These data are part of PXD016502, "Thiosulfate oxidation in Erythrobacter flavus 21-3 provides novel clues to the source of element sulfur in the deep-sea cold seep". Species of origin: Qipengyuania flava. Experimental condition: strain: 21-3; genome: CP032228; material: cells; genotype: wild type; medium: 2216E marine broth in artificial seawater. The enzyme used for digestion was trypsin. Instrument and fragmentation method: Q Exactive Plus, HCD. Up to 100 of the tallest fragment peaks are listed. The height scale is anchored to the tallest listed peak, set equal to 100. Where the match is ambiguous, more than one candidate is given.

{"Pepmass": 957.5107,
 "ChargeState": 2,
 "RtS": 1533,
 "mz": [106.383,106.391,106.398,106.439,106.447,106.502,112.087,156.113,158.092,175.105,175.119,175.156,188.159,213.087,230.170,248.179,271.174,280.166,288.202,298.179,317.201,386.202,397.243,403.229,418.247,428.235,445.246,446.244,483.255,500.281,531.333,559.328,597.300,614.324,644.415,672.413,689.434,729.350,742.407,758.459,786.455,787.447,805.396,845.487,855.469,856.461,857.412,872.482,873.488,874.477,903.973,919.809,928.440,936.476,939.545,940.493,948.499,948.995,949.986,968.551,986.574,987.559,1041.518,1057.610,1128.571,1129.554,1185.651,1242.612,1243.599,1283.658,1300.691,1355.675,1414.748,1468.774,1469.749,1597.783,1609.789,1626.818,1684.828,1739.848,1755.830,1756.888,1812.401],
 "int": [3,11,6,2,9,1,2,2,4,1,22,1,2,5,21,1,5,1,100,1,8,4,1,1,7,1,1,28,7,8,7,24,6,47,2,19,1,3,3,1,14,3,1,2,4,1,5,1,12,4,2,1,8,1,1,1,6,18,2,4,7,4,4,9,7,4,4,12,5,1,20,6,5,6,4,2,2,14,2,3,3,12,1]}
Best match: [+229.1629]-SELLNSLAQDNPDLR
ID confidence: 99%
Runners-up: -
Elemental formula: C78[13C]4H137N22[15N]O29
Theoretical neutral mass: 1913.0057 Da
Share of listed intensity explained: 81%
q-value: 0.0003
Protein: Integration host factor subunit beta (ihfB, A0A3T1CF75)
Location: 4-18
Protein's organism: Qipengyuania flava
Observed mass: 1913.007 Da
Stretches of unproven order: none
Fragment annotation: 175.119 (y1), 288.202 (y2), 403.229 (y3), 500.281 (y4), 614.324 (y5), 729.350 (y6), 857.412 (y7), 928.440 (y8), 1128.571 (y10), 1242.612 (y11), 1355.675 (y12), 1468.774 (y13), 317.201 (b1), 446.244 (b2), 559.328 (b3), 672.413 (b4), 786.455 (b5), 873.488 (b6), 986.574 (b7), 1057.610 (b8), 1300.691 (b10), 1414.748 (b11), 1626.818 (b13), 158.092 (y1-NH3), 271.174 (y2-NH3), 386.202 (y3-NH3), 483.255 (y4-NH3), 597.300 (y5-NH3), 428.235 (b2-H2O), 855.469 (b6-H2O), 856.461 (b6-NH3), 968.551 (b7-H2O), 1283.658 (b10-NH3), 1609.789 (b13-NH3), 418.247 (a2), 531.333 (a3), 644.415 (a4), 758.459 (a5), 845.487 (a6), 948.499 (p-H2O++), 948.995 (p-NH3++), 213.087 (internal-PD), 112.087 (immonium R-NH3), 230.170 (whole tag)